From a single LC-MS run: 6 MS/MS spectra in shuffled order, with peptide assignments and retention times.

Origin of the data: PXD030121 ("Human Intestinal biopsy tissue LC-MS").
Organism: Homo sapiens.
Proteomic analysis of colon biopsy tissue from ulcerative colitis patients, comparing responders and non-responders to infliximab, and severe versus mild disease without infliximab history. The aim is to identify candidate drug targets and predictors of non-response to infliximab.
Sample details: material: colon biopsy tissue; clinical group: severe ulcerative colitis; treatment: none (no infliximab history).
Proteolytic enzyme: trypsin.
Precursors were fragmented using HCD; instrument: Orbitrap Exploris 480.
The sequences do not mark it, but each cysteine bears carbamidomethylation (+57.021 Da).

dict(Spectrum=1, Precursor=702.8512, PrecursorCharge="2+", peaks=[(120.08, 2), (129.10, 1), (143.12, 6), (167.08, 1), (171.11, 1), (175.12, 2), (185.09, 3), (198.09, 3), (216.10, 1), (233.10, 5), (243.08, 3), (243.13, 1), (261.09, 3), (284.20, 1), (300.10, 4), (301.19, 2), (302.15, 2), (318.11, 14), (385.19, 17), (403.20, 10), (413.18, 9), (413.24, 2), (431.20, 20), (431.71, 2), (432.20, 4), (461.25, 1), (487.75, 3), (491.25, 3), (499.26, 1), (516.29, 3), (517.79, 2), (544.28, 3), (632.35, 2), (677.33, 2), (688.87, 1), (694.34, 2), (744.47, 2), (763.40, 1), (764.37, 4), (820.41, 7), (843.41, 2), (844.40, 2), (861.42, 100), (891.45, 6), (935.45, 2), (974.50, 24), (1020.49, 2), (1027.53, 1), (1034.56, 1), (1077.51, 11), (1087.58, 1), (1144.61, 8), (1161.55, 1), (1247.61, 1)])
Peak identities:
175.12 → y1
491.25 → y5
677.33 → y6
764.37 → y7
861.42 → y8
974.50 → y9
487.75 → y9++
1087.58 → y10
1144.61 → y11
261.09 → b2
318.11 → b3
431.20 → b4
544.28 → b5
843.41 → y8-H2O
844.40 → y8-NH3
243.08 → b2-H2O
300.10 → b3-H2O
413.18 → b4-H2O
233.10 → a2
403.20 → a4
516.29 → a5
694.34 → prec-NH3++
143.12 → GI-CO internal
167.08 → PS-H2O internal
171.11 → GI internal
185.09 → PS internal
198.09 → GGT-H2O internal
216.10 → GGT internal
284.20 → GII internal
302.15 → MGI internal
Shortlist:
  EMGIIPSWGGTTR | 99%
Elution time: 61.4 minutes

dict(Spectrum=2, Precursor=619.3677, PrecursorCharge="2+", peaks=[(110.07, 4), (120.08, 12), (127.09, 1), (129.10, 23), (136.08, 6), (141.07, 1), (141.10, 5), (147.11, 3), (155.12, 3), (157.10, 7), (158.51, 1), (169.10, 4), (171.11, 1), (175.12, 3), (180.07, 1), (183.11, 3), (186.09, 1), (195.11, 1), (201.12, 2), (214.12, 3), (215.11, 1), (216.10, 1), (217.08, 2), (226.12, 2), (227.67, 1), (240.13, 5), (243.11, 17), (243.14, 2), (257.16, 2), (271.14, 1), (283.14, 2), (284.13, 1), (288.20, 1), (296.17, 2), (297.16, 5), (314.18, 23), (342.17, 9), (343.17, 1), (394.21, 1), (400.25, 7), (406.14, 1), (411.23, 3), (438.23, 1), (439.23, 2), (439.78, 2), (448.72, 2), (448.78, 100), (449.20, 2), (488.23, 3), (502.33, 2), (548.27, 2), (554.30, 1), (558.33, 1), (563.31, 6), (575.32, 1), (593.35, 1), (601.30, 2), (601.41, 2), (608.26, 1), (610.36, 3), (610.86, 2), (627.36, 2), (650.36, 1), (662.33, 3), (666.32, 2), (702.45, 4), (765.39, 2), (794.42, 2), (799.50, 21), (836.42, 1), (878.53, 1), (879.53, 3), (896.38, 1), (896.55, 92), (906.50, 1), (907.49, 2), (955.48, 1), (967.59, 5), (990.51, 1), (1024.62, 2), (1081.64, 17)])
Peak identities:
175.12 → y1
288.20 → y2
502.33 → y4
702.45 → y6
799.50 → y7
400.25 → y7++
896.55 → y8
448.78 → y8++
967.59 → y9
1024.62 → y10
1081.64 → y11
157.10 → b2
214.12 → b3
271.14 → b4
342.17 → b5
439.23 → b6
879.53 → y8-NH3
439.78 → y8-H2O++
129.10 → a2
314.18 → a5
411.23 → a6
610.36 → prec-H2O++
610.86 → prec-NH3++
141.10 → AP-CO internal
169.10 → AP internal
183.11 → TV-H2O internal
186.09 → GGA internal
195.11 → PP internal
201.12 → TV internal
226.12 → GAP internal
283.14 → GGAP internal
Shortlist:
  GVGGAPPTVTLLR | 99%
Elution time: 51.8 minutes

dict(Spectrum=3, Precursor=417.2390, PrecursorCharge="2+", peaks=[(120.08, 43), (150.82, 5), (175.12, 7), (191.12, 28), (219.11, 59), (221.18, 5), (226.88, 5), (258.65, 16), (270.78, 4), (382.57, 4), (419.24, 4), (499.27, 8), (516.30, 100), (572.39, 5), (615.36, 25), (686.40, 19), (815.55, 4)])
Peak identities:
175.12 → y1
419.24 → y3
516.30 → y4
258.65 → y4++
615.36 → y5
686.40 → y6
219.11 → b2
499.27 → y4-NH3
191.12 → a2
120.08 → imm F
Shortlist:
  FAVPMLR | 98%
Elution time: 58.2 minutes

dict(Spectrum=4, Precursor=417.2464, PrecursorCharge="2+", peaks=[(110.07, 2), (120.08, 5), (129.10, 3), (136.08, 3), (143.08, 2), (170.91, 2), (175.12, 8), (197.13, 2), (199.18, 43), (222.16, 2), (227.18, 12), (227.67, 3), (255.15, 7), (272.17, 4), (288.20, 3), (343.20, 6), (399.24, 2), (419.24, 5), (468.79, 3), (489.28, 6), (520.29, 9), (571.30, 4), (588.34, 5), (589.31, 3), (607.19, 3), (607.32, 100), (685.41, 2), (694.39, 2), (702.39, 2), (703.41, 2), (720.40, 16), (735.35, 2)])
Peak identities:
175.12 → y1
272.17 → y2
419.24 → y3
520.29 → y4
607.32 → y5
720.40 → y6
227.18 → b2
255.15 → y2-NH3
589.31 → y5-H2O
702.39 → y6-H2O
199.18 → a2
120.08 → imm F
Shortlist:
  LLSTFPR | 99%
Elution time: 34.1 minutes

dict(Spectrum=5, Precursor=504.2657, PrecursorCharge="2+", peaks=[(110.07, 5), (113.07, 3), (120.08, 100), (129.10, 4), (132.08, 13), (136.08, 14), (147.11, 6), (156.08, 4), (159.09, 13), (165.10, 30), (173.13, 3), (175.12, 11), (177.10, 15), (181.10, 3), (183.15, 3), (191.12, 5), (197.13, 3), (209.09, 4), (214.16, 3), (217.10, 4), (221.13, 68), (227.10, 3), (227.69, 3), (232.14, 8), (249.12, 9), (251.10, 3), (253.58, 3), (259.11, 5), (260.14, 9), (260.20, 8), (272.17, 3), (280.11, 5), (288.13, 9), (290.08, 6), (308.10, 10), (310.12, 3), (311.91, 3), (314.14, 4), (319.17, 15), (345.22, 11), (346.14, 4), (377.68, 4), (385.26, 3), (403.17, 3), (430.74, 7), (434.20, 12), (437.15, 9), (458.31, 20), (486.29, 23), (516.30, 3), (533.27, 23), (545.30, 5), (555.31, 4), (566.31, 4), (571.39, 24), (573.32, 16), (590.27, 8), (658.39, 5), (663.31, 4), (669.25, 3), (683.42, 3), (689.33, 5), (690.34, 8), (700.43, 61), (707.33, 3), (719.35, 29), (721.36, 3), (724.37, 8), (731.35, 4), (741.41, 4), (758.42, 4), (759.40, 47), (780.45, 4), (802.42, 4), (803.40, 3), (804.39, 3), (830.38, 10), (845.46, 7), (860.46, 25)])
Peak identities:
175.12 → y1
232.14 → y2
345.22 → y3
458.31 → y4
571.39 → y5
700.43 → y6
860.46 → y7
430.74 → y7++
308.10 → b2
437.15 → b3
663.31 → b5
280.11 → a2
120.08 → imm F
Shortlist:
  FCELLIGR | 90%
Elution time: 50.4 minutes

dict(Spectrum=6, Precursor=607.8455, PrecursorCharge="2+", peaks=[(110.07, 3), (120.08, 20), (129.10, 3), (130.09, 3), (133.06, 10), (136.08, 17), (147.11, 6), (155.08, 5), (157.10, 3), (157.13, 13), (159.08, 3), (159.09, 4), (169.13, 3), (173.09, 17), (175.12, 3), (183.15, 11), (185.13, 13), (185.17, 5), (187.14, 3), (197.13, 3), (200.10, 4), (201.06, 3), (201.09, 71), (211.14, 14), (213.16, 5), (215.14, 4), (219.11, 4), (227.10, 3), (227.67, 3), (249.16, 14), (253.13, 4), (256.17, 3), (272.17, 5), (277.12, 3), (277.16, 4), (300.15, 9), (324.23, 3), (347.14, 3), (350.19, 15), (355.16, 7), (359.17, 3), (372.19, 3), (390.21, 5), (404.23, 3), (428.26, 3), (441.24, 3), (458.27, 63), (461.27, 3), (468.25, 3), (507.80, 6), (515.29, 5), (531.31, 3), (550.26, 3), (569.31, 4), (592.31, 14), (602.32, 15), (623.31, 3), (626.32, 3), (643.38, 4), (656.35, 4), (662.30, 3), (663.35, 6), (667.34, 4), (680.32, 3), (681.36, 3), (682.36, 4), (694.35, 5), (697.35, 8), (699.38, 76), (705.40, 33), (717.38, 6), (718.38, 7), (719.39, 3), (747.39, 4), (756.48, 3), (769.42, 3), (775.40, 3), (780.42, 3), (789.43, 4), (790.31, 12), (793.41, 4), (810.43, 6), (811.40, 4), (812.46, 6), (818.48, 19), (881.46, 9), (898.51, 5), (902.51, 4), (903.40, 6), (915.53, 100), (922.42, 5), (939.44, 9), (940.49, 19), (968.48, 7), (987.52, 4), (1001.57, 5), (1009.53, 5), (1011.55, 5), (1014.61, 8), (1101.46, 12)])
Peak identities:
147.11 → y1
461.27 → y4
592.31 → y5
705.40 → y6
818.48 → y7
915.53 → y8
458.27 → y8++
1014.61 → y9
507.80 → y9++
201.09 → b2
300.15 → b3
129.10 → y1-H2O
130.09 → y1-NH3
898.51 → y8-NH3
173.09 → a2
324.23 → PLI internal
359.17 → IMN internal
656.35 → PLIMNS internal
Shortlist:
  AEVPLIMNSIK | 99%
Elution time: 61.5 minutes